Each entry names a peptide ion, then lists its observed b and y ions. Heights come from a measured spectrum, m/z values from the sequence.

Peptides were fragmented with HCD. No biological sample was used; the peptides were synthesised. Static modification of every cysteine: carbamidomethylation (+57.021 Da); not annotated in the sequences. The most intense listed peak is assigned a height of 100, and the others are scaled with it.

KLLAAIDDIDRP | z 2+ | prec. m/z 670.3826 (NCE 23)
116.071	61	y1
242.186	39	b2
272.172	33	y2
355.270	38	b3
387.199	9	y3
426.307	32	b4
497.345	42	b5
500.283	31	y4
549.793	9	y10(2+)
606.335	8	y11(2+)
610.429	29	b6
612.851	100	b11(2+)
615.310	39	y5
725.456	21	b7
730.337	47	y6
840.483	24	b8
843.421	66	y7
914.458	59	y8
985.495	76	y9
1068.594	17	b10
1098.579	97	y10
1211.663	34	y11

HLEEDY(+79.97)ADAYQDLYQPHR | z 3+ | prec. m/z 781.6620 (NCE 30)
175.119	35	y1
251.150	16	b2
312.178	6	y2
409.231	100	y3
509.235	5	b4
537.289	32	y4
624.262	18	b5
645.815	21	y10(2+)
700.353	61	y5
765.775	7	b12(2+)
813.437	35	y6
867.292	30	b6
928.464	74	y7
938.329	8	b7
1053.356	69	b8
1056.522	51	y8
1124.393	97	b9
1219.585	10	y9
1287.457	28	b10
1290.623	8	y10
1530.542	6	b12

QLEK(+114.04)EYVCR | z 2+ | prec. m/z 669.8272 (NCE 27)
175.119	19	y1
242.150	17	b2
335.150	54	y2
371.193	11	b3
434.218	48	y3
484.735	33	y6(2+)
549.256	19	y7(2+)
597.281	75	y4
605.798	14	y8(2+)
726.324	100	y5
968.462	36	y6
1097.504	64	y7

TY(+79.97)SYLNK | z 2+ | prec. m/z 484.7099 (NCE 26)
147.113	23	y1
261.156	42	y2
345.085	73	b2
374.240	19	y3
432.117	23	b3
537.303	13	y4
595.180	29	b4
624.335	100	y5
708.264	9	b5
822.307	3	b6
867.365	39	y6